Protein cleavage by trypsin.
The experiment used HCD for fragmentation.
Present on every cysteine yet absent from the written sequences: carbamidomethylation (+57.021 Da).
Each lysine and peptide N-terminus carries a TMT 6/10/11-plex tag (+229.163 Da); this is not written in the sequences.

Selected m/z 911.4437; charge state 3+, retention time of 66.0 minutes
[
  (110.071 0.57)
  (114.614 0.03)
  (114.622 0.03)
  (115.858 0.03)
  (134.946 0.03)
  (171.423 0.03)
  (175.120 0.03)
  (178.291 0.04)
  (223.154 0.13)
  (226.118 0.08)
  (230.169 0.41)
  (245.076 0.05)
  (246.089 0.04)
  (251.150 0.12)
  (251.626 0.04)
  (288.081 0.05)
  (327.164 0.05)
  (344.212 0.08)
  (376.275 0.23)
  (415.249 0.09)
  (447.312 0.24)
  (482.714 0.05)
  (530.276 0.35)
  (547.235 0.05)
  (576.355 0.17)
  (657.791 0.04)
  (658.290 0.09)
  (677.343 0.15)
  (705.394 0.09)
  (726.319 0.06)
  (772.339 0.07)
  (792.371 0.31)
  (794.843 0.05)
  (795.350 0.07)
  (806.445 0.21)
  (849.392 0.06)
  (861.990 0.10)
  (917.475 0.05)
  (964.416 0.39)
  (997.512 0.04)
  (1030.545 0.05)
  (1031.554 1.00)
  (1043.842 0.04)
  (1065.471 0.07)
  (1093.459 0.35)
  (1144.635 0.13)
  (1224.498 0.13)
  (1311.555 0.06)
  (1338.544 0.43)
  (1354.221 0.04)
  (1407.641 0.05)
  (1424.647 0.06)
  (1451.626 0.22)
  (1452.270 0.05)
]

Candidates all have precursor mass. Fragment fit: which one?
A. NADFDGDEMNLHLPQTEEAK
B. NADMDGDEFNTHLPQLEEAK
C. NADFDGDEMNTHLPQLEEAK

The peptide is NADFDGDEMNLHLPQTEEAK (A).

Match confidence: 99%
Fragment annotation:
376.275,y1
447.312,y2
576.355,y3
705.394,y4
806.445,y5
1031.554,y7
1144.635,y8
344.212,b1
415.249,b2
530.276,b3
677.343,b4
792.371,b5
849.392,b6
964.416,b7
1093.459,b8
1224.498,b9
1338.544,b10
1451.626,b11
794.843,b12^2
917.475,y6-17
1065.471,a8
223.154,int LH-28
226.118,int PQ
245.076,int DE
246.089,int MN
251.150,int LH
288.081,int DGD
327.164,int PQT
110.071,immonium H
230.169,cleaved tag
795.350,b12^2 isotope